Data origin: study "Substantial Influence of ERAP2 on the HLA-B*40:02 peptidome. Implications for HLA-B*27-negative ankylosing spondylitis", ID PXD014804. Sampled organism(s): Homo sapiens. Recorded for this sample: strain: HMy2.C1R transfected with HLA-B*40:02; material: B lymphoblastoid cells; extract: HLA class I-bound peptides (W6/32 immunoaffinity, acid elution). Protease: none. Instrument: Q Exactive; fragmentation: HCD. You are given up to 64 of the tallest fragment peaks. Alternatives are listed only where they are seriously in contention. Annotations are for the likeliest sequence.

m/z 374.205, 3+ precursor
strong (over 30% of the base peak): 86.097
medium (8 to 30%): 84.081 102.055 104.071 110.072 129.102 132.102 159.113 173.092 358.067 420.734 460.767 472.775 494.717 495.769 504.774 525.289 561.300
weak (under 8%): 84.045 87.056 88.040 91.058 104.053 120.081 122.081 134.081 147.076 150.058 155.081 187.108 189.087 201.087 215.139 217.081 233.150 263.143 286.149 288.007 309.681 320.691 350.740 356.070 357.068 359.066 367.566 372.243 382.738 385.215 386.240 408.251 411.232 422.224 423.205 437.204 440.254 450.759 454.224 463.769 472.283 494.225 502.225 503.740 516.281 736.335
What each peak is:
84.045,Imm-E-H2O
84.081,Imm-K-NH3
86.097,Imm-L/I
102.055,Imm-E
104.053,Imm-M
110.072,Imm-H
150.058,y1
173.092,a2
201.087,b2
263.143,y2
411.232,y6++
420.734,b7-H2O++
460.767,y7++
516.281,y8-H2O++
525.289,y8++
Peptide call: AEVHRKHIM (99%)
Modified residues: none
Formula: C48H81N17O12S
Theoretical neutral mass: 1119.5971 Da
Explained intensity: 45%
Species: Homo sapiens
Measured neutral mass: 1119.593 Da
Order not shown by the fragments: H4-H7